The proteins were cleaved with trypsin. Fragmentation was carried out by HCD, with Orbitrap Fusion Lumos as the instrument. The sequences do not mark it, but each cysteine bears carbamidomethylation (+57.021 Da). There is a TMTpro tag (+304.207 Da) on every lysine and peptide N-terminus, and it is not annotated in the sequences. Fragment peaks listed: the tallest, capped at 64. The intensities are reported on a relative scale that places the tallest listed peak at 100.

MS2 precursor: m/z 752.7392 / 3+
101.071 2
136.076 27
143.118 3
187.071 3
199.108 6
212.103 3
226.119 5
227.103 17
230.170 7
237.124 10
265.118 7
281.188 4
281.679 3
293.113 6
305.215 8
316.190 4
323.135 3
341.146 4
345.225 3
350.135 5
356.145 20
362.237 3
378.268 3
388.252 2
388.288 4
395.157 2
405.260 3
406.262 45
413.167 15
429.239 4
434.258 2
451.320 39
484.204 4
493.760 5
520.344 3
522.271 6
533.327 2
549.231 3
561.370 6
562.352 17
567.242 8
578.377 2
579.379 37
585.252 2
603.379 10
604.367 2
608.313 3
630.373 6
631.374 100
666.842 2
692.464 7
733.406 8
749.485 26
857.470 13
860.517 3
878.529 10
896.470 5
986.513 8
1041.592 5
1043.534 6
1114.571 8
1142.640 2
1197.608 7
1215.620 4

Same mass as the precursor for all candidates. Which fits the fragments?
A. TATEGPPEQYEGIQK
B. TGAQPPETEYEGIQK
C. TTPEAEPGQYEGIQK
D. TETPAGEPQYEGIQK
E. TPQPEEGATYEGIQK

E fits best. Matches (b and y ions) = 8 for A, 8 for B, 10 for C, 9 for D and 14 for E.

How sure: 99%
Fragment annotation: 101.071 imm(Q) | 136.076 imm(Y) | 187.071 int EG | 199.108 int PE-CO | 226.119 int PQ | 227.103 int PE | 237.124 int TY-CO | 265.118 int TY | 281.679 y2-NH3 2+ | 293.113 int YE | 305.215 tag ion | 350.135 int YEG | 356.145 int PEE | 378.268 a1 | 406.262 b1 | 413.167 int PEEG | 451.320 y1 | 484.204 int QPEE | 561.370 y2-H2O | 562.352 y2-NH3 | 579.379 y2 | 585.252 int PEEGAT | 603.379 a3 | 631.374 b3 | 692.464 y3 | 749.485 y4 | 857.470 b5 | 860.517 y5-H2O | 878.529 y5 | 986.513 b6 | 1041.592 y6 | 1043.534 b7 | 1114.571 b8 | 1142.640 y7 | 1197.608 b9-H2O | 1215.620 b9